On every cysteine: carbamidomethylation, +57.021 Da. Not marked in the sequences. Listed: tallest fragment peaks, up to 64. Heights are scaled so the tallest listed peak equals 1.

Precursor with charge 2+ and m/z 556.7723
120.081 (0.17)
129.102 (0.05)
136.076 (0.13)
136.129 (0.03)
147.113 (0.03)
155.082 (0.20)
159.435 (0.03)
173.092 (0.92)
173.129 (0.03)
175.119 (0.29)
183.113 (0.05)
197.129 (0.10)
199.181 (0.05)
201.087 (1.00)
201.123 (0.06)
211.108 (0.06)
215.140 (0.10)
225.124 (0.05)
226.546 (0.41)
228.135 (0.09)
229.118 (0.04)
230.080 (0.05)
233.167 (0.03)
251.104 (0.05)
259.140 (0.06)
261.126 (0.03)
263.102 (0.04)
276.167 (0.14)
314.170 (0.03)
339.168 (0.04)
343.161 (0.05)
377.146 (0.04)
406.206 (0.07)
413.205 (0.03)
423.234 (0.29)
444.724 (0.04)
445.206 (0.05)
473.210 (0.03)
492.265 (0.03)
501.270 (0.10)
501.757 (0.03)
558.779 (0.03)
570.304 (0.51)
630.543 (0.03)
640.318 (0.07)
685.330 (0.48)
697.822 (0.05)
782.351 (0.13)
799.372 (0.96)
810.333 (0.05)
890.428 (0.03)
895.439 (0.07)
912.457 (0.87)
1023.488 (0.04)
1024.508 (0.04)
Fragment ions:
- y1, 175.12
- y2, 276.17
- y3, 423.23
- y4, 570.30
- y5, 685.33
- y6, 799.37
- y7, 912.46
- b2, 201.09
- b3, 314.17
- y2-NH3, 259.14
- y3-NH3, 406.21
- y6-NH3, 782.35
- y7-NH3, 895.44
- y8-H2O, 1023.49
- a2, 173.09
- internal LN, 228.14
- internal DF, 263.10
- internal LND, 343.16
- internal NDF, 377.15
- F immonium, 120.08
Candidate peptides:
1) AELNDFFTR [secure, 99%]
Theoretical neutral mass: 1111.5298 Da; Precursor mass error: +0.2 ppm; Intensity explained: 74%; Bonds covered: 7 of 8; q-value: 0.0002; Precursor neutral mass: 1111.530 Da

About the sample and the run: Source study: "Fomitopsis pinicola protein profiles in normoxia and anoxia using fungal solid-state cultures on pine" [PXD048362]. Sample organism: Fomitopsis pinicola. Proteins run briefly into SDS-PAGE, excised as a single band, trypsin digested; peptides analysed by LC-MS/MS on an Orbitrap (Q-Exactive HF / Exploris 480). Proteolysis: trypsin. For these measurements the instrument was Orbitrap Exploris 480.